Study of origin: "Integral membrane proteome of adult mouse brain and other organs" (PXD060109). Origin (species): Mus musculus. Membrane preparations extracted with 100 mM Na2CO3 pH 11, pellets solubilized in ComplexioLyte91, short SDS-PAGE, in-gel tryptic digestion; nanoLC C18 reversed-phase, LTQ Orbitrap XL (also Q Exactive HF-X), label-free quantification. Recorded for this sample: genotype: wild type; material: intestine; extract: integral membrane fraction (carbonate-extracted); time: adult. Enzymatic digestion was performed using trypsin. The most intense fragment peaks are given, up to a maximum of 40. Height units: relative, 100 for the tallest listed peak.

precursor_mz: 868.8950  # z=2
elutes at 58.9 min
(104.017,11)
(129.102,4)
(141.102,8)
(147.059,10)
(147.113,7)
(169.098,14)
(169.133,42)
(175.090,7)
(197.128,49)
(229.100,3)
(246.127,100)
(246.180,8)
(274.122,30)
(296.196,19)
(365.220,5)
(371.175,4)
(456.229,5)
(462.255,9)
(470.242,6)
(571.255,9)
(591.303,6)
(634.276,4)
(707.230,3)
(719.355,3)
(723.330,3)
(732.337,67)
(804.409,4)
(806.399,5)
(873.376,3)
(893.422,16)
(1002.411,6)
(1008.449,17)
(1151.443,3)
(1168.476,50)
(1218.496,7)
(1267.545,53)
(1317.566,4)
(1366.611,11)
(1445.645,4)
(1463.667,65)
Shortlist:
* C[Propionamide]VPVVC[Carbamidomethyl]DSSQESEVK (70%)
Neutral mass: 1735.775 Da
What each peak is:
- y1 +K, 147.113
- y2 +V, 246.180
- y4 +SE, 462.255
- y5 +E, 591.303
- y6 +Q, 719.355
- y8 +SS, 893.422
- y9 +D, 1008.449
- y10 +C[Carbamidomethyl], 1168.476
- y11 +V, 1267.545
- y11 2+, 634.276
- y12 +V, 1366.611
- y13 +P, 1463.667
- y13 2+, 732.337
- b2 +C[Propionamide]V, 274.122
- b3 +P, 371.175
- b4 +V, 470.242
- y1-H2O, 129.102
- y10-NH3, 1151.443
- y13-H2O, 1445.645
- y13-H2O 2+, 723.330
- a1, 147.059
- a2, 246.127
- int. VP-CO, 169.133
- int. VP, 197.128
- int. VPV, 296.196
- int. PVVC[Carbamidomethyl], 456.229
- int. PVVC[Carbamidomethyl]D, 571.255